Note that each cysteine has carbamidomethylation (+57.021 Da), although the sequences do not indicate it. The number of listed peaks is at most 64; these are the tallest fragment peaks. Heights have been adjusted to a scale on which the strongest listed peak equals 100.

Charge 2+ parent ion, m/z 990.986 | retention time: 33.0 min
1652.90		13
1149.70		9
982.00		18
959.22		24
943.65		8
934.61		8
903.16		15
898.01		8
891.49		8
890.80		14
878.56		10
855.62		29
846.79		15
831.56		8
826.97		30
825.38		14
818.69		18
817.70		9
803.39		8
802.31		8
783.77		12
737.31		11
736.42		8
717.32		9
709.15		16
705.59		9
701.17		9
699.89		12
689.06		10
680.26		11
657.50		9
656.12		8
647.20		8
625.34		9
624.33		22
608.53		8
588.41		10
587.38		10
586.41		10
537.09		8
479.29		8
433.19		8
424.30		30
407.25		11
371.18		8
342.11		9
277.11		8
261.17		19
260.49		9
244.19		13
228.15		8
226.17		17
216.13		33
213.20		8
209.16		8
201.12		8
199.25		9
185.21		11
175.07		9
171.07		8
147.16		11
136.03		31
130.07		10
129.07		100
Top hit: LSKPEDYM[Oxidation]TYISIYNK - almost certain, 99%
Molecular formula: C90H137N19O29S
Calculated mass: 1979.9550 Da
Bonds covered: 8 of 15
Order not shown by the fragments: P4-Y10, S12-I13
Peak labels: 129.07 y1-H2O; 136.03 immonium Y; 424.30 y3; 826.97 y13^2+; 624.33 y5; 261.17 y2; 982.00 prec-H2O^2+; 244.19 y2-NH3; 1652.90 y13; 407.25 y3-NH3; 737.31 y6; 147.16 y1; 625.34 y5 M+1; 934.61 y15^2+; 647.20 y10-H2O^2+; 201.12 b2

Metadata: organism=Buchnera aphidicola str. APS (Acyrthosiphon pisum). Proteins were subjected to digestion with trypsin. Tandem mass spectra were obtained on Orbitrap Fusion. Fragment masses are of low resolution, good to about 0.5 m/z.